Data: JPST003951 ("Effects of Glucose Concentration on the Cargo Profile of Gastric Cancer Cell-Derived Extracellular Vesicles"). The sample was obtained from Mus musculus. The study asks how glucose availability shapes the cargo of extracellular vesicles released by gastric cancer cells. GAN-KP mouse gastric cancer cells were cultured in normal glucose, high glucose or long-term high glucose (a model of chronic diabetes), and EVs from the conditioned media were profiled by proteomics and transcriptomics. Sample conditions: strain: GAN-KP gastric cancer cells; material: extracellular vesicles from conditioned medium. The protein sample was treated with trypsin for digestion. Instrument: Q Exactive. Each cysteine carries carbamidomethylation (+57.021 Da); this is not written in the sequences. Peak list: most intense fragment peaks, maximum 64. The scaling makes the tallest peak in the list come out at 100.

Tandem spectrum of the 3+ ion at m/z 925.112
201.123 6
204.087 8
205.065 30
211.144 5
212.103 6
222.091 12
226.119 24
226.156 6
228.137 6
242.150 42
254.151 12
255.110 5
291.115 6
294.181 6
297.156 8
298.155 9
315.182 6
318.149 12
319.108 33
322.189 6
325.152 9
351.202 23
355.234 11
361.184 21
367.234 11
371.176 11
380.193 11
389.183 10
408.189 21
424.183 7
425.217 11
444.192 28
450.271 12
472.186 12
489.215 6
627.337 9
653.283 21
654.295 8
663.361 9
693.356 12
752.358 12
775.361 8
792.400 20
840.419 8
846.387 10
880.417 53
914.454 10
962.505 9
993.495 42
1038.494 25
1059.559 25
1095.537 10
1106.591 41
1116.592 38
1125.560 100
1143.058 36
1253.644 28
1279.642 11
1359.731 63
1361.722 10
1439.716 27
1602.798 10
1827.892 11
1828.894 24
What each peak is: y2 at 294.181, y3 at 351.202, y4 at 450.271, y7 at 693.356, y8 at 840.419, y11 at 1125.560, y12 at 1253.644, y12(2+) at 627.337, y13 at 1439.716, y14 at 1602.798, y16 at 1827.892, y16(2+) at 914.454, y20(2+) at 1143.058, b3 at 318.149, b5 at 489.215, b3-CH4SO at 254.151, b5-CH4SO at 425.217, b5-NH3 at 472.186, internal M[+15.9949]GN at 319.108, internal PIC at 371.176, internal PQY at 389.183, y16 isotope at 1828.894
Call: GLM[+15.9949]GNPICSPQYWKPSTFGGEVGFK
Chance of being right: 99%
Modified residues: oxidation on M3; Chemical formula: C126H185N31O36S2; Monoisotopic mass: 2772.3040 Da; Matched intensity: 37%; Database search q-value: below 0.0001; Source protein: Prostaglandin G/H synthase 2 (Ptgs2, Q05769); Protein positions: 519-543; Taxon: Mus musculus; Order not shown by the fragments: G1-M3, G4-N5, P6-S9, P10-Q11, P15-T17, G19-E21, F24-K25